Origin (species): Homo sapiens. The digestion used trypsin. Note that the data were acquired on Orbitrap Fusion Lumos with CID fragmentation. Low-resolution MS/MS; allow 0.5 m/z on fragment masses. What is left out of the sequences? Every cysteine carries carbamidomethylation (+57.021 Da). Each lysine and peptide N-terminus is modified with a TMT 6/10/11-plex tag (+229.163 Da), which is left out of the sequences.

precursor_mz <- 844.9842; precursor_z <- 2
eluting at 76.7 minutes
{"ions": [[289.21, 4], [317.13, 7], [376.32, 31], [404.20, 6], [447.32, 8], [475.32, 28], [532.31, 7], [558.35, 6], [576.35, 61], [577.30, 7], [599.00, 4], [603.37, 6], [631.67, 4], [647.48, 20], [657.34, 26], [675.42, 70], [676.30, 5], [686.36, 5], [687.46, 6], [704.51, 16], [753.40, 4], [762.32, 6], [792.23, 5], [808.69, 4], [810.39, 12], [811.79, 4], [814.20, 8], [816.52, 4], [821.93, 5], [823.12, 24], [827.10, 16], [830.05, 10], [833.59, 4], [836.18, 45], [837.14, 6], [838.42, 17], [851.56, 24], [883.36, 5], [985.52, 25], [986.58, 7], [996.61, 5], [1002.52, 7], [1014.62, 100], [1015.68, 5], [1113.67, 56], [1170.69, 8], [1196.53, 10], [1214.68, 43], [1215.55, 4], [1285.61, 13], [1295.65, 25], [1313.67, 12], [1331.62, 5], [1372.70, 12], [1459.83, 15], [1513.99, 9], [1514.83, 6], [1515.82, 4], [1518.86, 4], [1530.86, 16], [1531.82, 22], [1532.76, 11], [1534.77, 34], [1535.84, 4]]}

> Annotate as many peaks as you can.
y1 (376.32) | y4 (704.51) | y5 (851.56) | y6 (1014.62) | y7 (1113.67) | y8 (1214.68) | y10 (1372.70) | b1 (317.13) | b2 (404.20) | b5 (675.42) | b6 (838.42) | b7 (985.52) | b10 (1313.67) | y4-NH3 (687.46) | y5-H2O (833.59) | y6-H2O (996.61) | b4-H2O (558.35) | b5-H2O (657.34) | b10-H2O (1295.65) | a1 (289.21) | a3 (447.32) | a5 (647.48) | b3 or y2 (475.32) | b4 or y3 (576.35) | precursor-H2O++ (836.18) | b5 isotope (676.30) | b7 isotope (986.58) | y6 isotope (1015.68) | y8 isotope (1215.55)

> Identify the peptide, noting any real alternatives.
SSATVYFQTVK [99%]

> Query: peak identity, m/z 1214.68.
m/z 1214.68 represents y8, namely the last 8 residues (TVYFQTVK), charge 1+.